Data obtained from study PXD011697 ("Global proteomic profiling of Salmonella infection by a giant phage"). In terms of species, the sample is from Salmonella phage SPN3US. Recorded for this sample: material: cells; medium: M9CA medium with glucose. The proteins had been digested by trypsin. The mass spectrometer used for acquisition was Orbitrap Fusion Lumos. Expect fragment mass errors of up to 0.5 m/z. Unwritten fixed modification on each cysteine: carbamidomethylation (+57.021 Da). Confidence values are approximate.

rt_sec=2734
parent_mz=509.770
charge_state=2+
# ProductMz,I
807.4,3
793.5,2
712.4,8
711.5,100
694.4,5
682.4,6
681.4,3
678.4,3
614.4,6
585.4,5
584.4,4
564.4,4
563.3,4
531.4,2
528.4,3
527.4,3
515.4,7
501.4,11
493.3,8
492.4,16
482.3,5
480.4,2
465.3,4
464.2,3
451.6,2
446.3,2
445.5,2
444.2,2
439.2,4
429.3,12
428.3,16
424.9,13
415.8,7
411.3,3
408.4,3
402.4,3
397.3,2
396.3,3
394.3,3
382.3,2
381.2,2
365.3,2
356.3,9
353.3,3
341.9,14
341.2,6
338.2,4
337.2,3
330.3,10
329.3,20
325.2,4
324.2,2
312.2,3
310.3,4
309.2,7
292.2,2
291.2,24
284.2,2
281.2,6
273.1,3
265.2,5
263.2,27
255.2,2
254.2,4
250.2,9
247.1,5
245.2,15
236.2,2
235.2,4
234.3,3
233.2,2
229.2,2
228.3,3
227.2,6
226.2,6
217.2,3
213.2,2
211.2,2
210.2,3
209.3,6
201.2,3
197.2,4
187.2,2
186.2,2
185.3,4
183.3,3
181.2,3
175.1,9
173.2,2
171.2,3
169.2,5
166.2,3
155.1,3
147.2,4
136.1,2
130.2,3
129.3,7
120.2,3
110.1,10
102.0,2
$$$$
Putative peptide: [Gln->pyro-Glu]-QPEPGVVPGR - high
Mods: cyclisation to pyroglutamate on the N-terminus
Theoretical neutral mass: 1017.5243 Da
Intensity explained: 13%
Bonds covered: 7 of 9
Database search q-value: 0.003
Neutral mass: 1017.525 Da
Fragment matches: y3 329.3 | y4 428.3 | b5 492.4 | y1 175.1 | b2 209.3 | b3 338.2 | y6 584.4 | a2 181.2 | y7 681.4 | y5 527.4